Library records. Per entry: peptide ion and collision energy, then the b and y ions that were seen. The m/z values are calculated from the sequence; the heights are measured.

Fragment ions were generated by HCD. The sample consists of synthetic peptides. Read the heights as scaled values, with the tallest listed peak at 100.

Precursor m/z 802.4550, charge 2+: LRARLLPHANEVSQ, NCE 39
147.076 / 35% = y1,
270.192 / 12% = b2,
410.779 / 9% = b7^2+,
479.309 / 45% = b8^2+,
497.331 / 7% = b4,
514.827 / 27% = b9^2+,
571.849 / 55% = b10^2+,
636.370 / 100% = b11^2+,
685.904 / 8% = b12^2+,
723.499 / 12% = b6,
729.420 / 9% = b13^2+,
881.411 / 9% = y8

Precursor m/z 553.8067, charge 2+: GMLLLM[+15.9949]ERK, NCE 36
147.113 / 5% = y1,
189.069 / 43% = b2,
302.153 / 34% = b3,
303.214 / 9% = y2,
346.692 / 3% = y5^2+,
403.234 / 15% = y6^2+,
415.237 / 5% = b4,
432.257 / 4% = y3,
459.776 / 5% = y7^2+,
579.292 / 22% = y4,
692.376 / 43% = y5,
805.460 / 100% = y6,
918.544 / 12% = y7

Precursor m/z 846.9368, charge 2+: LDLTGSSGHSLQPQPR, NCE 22
175.119 / 9% = y1,
272.172 / 26% = y2,
342.202 / 7% = b3,
400.230 / 7% = y3,
497.283 / 79% = y4,
597.305 / 9% = y11^2+,
625.342 / 36% = y5,
625.815 / 23% = y12^2+,
674.336 / 8% = b7,
676.339 / 25% = y13^2+,
732.881 / 100% = y14^2+,
738.426 / 12% = y6,
790.395 / 13% = y15^2+,
825.458 / 29% = y7,
868.416 / 24% = b9,
955.448 / 13% = b10,
962.517 / 15% = y8,
1019.538 / 23% = y9,
1068.532 / 17% = b11,
1106.570 / 12% = y10,
1193.602 / 11% = y11,
1196.591 / 55% = b12,
1250.624 / 19% = y12,
1421.702 / 14% = b14